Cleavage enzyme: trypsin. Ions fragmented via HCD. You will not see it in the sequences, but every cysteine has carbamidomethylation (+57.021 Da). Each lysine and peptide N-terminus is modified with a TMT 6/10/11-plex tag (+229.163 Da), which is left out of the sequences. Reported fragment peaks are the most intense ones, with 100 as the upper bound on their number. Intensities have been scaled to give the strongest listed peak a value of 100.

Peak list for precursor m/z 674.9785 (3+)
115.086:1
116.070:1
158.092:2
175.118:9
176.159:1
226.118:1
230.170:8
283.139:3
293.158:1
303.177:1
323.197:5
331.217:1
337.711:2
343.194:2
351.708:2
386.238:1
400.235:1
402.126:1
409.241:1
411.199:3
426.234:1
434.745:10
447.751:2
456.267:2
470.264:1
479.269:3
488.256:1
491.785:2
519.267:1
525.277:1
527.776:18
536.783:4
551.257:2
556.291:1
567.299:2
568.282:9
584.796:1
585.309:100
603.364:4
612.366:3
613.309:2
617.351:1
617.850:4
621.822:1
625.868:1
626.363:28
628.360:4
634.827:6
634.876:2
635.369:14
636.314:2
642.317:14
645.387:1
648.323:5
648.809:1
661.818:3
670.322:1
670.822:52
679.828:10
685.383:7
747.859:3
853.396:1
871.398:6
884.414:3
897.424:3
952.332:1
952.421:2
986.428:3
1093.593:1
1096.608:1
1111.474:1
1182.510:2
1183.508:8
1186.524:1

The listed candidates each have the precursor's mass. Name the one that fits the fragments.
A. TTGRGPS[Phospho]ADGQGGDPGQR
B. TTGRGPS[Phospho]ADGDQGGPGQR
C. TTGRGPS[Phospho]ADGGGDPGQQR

C
Count of matched b and y ions: 9 for A, 9 for B and 12 for C.

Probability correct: 0.99
Marked peaks:
158.092: y1-NH3
175.118: y1
230.170: tag ion
283.139: int(PGQ)
293.158: y5++
303.177: y2
323.197: b4++
331.217: b1
343.194: b5-NH3++
351.708: b5++
400.235: b6++
411.199: int(PGQQ)
434.745: b7-H3PO4++
470.264: b8-H3PO4++
488.256: y4
527.776: b9-H3PO4++
556.291: b10-H3PO4++
568.282: y5-NH3
584.796: b11-H3PO4++
585.309: y5
613.309: b12-H3PO4++
628.360: b4-NH3
642.317: precursor-H3PO4+++
645.387: b4
670.822: b13-H3PO4++
685.383: b5-NH3
747.859: b15-H3PO4++
853.396: y9-H2O
871.398: y9
986.428: y10